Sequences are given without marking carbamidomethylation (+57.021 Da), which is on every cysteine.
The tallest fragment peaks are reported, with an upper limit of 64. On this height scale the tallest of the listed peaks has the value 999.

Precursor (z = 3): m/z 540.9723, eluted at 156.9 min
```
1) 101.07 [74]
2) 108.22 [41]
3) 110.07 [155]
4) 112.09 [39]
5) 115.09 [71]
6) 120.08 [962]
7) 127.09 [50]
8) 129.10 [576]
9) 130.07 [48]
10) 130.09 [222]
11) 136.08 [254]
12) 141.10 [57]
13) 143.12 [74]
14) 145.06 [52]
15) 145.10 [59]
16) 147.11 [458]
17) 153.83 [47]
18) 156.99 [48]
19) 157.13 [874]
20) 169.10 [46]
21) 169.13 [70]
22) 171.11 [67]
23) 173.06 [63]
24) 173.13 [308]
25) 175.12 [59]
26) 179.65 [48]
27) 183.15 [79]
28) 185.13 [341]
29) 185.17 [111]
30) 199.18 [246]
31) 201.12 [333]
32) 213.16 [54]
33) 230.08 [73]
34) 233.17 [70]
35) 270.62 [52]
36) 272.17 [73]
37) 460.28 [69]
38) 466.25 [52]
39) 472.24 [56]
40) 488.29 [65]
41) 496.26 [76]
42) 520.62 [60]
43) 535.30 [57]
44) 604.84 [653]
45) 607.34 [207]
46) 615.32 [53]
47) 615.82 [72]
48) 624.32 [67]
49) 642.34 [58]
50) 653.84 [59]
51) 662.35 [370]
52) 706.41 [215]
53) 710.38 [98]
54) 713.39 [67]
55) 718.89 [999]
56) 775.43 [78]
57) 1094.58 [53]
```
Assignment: ALLDMRALLQSHPR (almost certain, 99%)
Molecular formula: C70H121N23O19S; Error: +1.3 ppm; Explained intensity: 41%
Peaks accounted for:
y1: 175.12
y2: 272.17
y4: 496.26
y5: 624.32
y10^2+: 604.84
y11^2+: 662.35
y12^2+: 718.89
y13^2+: 775.43
b2: 185.13
y11-NH3^2+: 653.84
y12-NH3^2+: 710.38
a2: 157.13
precursor-NH3^3+: 535.30
Imm-Q: 101.07
Imm-H: 110.07

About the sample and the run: Source organism: Homo sapiens. Sample conditions: method: Q Exactive, LC-MS/MS. For digestion, trypsin was used. The experiment used HCD for fragmentation.